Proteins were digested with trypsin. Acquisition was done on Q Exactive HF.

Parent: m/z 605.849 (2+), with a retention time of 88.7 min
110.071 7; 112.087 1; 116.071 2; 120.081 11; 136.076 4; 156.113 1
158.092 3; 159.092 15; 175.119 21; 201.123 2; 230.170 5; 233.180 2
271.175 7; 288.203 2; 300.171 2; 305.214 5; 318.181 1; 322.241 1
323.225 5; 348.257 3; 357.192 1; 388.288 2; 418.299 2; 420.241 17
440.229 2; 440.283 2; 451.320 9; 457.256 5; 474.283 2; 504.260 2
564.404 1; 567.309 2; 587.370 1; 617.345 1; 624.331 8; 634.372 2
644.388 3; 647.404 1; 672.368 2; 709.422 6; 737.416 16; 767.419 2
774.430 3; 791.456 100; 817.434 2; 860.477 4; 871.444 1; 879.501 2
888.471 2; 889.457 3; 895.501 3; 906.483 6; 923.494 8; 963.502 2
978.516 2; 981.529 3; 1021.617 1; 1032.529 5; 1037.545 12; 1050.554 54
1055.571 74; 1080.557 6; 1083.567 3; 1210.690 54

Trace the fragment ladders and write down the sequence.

The precursor, m/z 605.849 with charge state 2+, has neutral mass 1209.683 Da.

y series read C-terminus first; origin at water plus a proton (19.018):
y1 175.119: +156.101 = R
y2 288.203: +113.084 = L/I
y3 474.283: +186.080 = W
y4 587.370: +113.087 = L/I
y5 644.388: +57.018 = G
y6 791.456: +147.068 = F
What remains between the final y ion and the whole peptide (MH+)? 419.23 = possibly D, after taking off the terminal +304.21

The b ladder begins at 1.007 (a proton) and is read from the N-terminus:
b1 420.241: +419.234 = possibly D, after taking off the terminal +304.21
b2 567.309: +147.068 = F
b3 624.331: +57.022 = G
b4 737.416: +113.085 = L/I
b5 923.494: +186.078 = W
Subtract the last b ion from the whole peptide (MH+, less water): 269.19 = a gap that could be L/I + R

These singly charged ions give only part of the sequence: <419.234>FGLWLR. I and L are not distinguished.

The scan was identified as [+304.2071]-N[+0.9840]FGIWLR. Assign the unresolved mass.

- [+304.2071]-N[+0.9840]: calculated 419.234, observed 419.234
Peptide mass: 1209.683 Da (calculated).

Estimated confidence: 99%
Peak labels:
y1 175.119
y2 288.203
y3 474.283
y4 587.370
y5 644.388
y6 791.456
b1 420.241
b2 567.309
b3 624.331
b4 737.416
b5 923.494
y1-NH3 158.092
y2-NH3 271.175
y3-NH3 457.256
y6-NH3 774.430
a4 709.422
a5 895.501
p 1210.690
int(IW) 300.171
int(FGI) 318.181
int(GIW) 357.192
int(FGIW) 504.260
imm R-NH3 112.087
imm F 120.081
imm W 159.092
intact tag 305.214